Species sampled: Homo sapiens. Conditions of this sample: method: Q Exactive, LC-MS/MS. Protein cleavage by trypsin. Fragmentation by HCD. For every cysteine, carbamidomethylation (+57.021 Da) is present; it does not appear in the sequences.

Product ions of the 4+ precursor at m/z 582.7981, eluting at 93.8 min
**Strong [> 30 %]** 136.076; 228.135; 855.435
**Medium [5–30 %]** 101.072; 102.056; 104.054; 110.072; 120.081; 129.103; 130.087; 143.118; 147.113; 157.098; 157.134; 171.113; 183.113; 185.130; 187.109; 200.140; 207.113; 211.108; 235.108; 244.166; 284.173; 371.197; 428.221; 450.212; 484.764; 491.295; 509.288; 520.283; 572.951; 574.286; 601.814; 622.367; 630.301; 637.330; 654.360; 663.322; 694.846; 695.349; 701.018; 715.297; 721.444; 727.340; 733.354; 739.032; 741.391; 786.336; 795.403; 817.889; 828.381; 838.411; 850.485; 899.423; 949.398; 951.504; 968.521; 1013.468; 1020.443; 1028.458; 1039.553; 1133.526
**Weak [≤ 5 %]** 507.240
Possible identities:
- LNIARN[Deamidated]EQDAYAINSYTRSK 80%
- LNIARNEQ[Deamidated]DAYAINSYTRSK 15%
Source protein: Acetyl-CoA acetyltransferase, mitochondrial (ACAT1, P24752) | Residues: 204-223 | Species: Homo sapiens
Identified fragments (first sequence):
101.072,immonium Q
102.056,immonium E
129.103,y1-H2O+
130.087,y1-NH3+
136.076,immonium Y
147.113,y1+
157.134,IA-CO internal
185.130,IA internal
200.140,a2+
207.113,AY-CO internal
211.108,b2-NH3+
228.135,b2+
235.108,AY internal
371.197,y6++
428.221,y7++
484.764,y8++
491.295,y4+
520.283,y9++
601.814,y10++
637.330,y11++
654.360,y5+
663.322,y17+++
694.846,y12++
695.349,y12++ isotope
701.018,y18+++
739.032,y19+++
741.391,y6+
795.403,b7-NH3+
838.411,y7-NH3+
855.435,y7+
968.521,y8+
1039.553,y9+